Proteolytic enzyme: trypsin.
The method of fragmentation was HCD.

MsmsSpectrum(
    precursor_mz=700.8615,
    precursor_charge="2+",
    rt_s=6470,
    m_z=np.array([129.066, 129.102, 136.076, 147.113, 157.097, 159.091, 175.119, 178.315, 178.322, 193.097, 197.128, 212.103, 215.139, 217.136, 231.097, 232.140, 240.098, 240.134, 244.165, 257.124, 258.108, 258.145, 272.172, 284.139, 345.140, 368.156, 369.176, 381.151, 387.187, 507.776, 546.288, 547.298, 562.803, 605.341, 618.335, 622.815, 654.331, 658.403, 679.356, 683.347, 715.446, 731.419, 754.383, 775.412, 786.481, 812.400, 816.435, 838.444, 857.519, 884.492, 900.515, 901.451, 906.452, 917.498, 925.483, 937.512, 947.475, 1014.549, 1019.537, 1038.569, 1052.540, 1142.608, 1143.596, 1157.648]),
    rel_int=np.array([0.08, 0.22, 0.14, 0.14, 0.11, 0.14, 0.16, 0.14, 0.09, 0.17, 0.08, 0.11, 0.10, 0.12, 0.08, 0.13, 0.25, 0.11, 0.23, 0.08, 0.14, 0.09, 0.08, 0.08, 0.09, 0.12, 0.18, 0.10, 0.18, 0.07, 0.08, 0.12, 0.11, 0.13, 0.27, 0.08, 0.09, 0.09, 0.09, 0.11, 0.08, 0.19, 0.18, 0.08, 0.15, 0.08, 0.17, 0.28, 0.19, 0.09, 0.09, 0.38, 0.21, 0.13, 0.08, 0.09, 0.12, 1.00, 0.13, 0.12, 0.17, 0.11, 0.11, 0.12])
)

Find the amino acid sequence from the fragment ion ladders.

With a charge of 2+, the precursor at m/z 700.8615 amounts to 1399.708 Da as a neutral molecule.

y ions: C-terminus first, starting mass water plus a proton (19.018):
y1 147.113: +128.095 = K
y? 546.288: +399.175 = a stretch of undetermined residues
y? 683.347: +137.059 = H
y? 754.383: +71.036 = A
y? 901.451: +147.068 = F
MH+ exceeds the last y ion by 499.26, corresponding to a stretch of undetermined residues

b series, read from the N-terminus, starting from a proton (1.007):
b? 157.097: +156.090 = a gap (could be R, or G + V, in either order)
b? 258.145: +101.048 = T
b? 387.187: +129.042 = E

Joining the ladders at b 387.187 and y 901.451: 113.08 = L/I

These steps get as far as [156.090 Da]TELFAH[399.175 Da]K, leaving the gaps open. L stands for leucine or isoleucine, which have the same mass.

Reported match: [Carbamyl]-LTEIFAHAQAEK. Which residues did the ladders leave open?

156.090: [Carbamyl]-L, 156.090 by calculation
399.175: AQAE, 399.175 by calculation
The peptide's calculated mass is 1399.710 Da.

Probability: 85%
Runners-up: EQQPWLASVWR at M+1, 5%
Explained peaks, assuming the first:
129.102,a_1
147.113,y_1
157.097,b_1
240.134,b_2-H2O
258.145,b_2
369.176,b_3-H2O
387.187,b_3
507.776,y_9 2+
546.288,y_5
622.815,y_11 2+
683.347,y_6
754.383,y_7
901.451,y_8